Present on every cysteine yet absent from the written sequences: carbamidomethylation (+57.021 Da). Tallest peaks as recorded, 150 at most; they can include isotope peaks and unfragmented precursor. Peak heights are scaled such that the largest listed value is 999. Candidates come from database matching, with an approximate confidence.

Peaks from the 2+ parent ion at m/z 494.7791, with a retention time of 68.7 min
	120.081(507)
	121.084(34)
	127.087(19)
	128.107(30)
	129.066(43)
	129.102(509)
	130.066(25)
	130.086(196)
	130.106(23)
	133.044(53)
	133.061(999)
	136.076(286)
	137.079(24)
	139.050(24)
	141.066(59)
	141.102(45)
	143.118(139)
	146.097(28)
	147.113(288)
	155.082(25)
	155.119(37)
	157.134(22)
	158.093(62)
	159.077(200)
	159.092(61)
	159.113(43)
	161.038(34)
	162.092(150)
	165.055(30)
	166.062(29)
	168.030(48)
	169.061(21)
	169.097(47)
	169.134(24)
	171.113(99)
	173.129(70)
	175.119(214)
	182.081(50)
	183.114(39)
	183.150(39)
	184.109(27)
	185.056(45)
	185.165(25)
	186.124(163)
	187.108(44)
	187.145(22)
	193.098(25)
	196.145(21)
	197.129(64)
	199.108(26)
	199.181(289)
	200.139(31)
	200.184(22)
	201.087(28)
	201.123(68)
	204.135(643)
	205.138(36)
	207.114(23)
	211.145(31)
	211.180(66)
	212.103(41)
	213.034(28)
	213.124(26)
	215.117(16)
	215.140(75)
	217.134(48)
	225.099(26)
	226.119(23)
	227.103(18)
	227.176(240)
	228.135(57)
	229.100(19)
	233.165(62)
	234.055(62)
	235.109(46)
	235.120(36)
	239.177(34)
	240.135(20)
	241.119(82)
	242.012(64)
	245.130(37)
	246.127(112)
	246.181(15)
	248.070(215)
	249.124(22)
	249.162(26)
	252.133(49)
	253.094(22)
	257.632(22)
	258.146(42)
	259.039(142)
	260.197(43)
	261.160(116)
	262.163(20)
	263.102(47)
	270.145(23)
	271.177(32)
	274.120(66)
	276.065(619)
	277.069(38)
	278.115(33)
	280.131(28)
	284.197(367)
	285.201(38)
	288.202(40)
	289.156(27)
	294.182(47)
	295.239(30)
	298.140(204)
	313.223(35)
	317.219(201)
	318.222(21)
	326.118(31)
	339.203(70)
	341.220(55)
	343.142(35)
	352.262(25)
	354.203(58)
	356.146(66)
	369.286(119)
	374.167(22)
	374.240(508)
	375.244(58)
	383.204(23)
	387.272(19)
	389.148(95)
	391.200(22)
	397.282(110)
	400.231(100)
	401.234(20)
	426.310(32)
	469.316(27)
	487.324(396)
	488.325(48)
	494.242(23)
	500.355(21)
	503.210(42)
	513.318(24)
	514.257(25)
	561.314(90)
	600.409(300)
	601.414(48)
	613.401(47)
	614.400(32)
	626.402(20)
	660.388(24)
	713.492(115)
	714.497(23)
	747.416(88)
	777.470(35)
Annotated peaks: 147.11 (y1 +K), 204.14 (y2 +G), 317.22 (y3 +L), 374.24 (y4 +G), 487.32 (y5 +L), 600.41 (y6 +I), 713.49 (y7 +I), 276.07 (b2 +DC), 389.15 (b3 +I), 129.10 (y1-H2O), 130.09 (y1-NH3), 186.12 (y2-H2O), 187.11 (y2-NH3), 248.07 (a2), 228.14 (int GLG), 284.20 (int ILG), 341.22 (int LGLG), 397.28 (int IILG), 133.04 (immonium C(cam)), 130.11 (y1-H2O isotope), 205.14 (y2 isotope), 277.07 (b2 isotope), 285.20 (int ILG isotope), 318.22 (y3 isotope), 375.24 (y4 isotope), 488.33 (y5 isotope), 601.41 (y6 isotope), 714.50 (y7 isotope)
Best match: DCIILGLGK (high, 99%)
Chemical formula: C43H77N11O13S; Species: Treponema denticola; Observed mass: 987.544 Da

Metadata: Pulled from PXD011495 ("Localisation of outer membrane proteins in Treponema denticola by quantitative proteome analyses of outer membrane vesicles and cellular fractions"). The material is from Treponema denticola ATCC 35405. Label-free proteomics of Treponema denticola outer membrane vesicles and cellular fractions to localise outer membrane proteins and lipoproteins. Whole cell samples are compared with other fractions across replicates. Experimental condition: strain: ATCC 35405. Cleavage enzyme: trypsin. These are HCD spectra acquired on Q Exactive.